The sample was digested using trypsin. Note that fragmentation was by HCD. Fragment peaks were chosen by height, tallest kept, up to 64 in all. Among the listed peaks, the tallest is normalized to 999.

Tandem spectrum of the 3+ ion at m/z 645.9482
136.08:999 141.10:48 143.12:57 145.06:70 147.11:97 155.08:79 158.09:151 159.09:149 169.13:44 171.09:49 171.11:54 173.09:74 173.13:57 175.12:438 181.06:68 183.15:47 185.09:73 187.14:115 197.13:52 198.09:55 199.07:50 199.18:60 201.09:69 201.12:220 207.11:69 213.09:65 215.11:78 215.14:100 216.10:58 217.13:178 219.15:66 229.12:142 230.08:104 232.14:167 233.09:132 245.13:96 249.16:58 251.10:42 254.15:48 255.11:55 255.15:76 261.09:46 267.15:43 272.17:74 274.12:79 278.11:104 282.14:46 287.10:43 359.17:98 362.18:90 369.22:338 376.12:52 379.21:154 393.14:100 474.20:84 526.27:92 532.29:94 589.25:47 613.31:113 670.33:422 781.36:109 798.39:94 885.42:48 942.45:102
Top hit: YNDPFNDGAGSQGSFFGR
Conf.: confident, 99%
Modifications: none
Chemical formula: C85H114N24O29
Bond coverage: 11 of 17
Measured neutral mass: 1934.823 Da
Stretches of unproven order: Y1-N2, P4-A9
Peak assignments: 136.08 = imm(Y); 145.06 = internal-GS; 158.09 = y1-NH3; 175.12 = y1; 185.09 = internal-DP-CO; 198.09 = internal-SQ-H2O; 213.09 = internal-DP; 215.11 = y2-NH3; 216.10 = internal-SQ; 217.13 = internal-PF-CO; 230.08 = internal-ND; 232.14 = y2; 245.13 = internal-PF; 261.09 = b2-NH3; 278.11 = b2; 287.10 = internal-NDG; 359.17 = internal-PFN; 362.18 = y3-NH3; 376.12 = b3-NH3; 379.21 = y3; 393.14 = b3; 474.20 = internal-NDPF; 526.27 = y4; 613.31 = y5; 670.33 = y6; 781.36 = y7-NH3; 798.39 = y7; 885.42 = y8; 942.45 = y9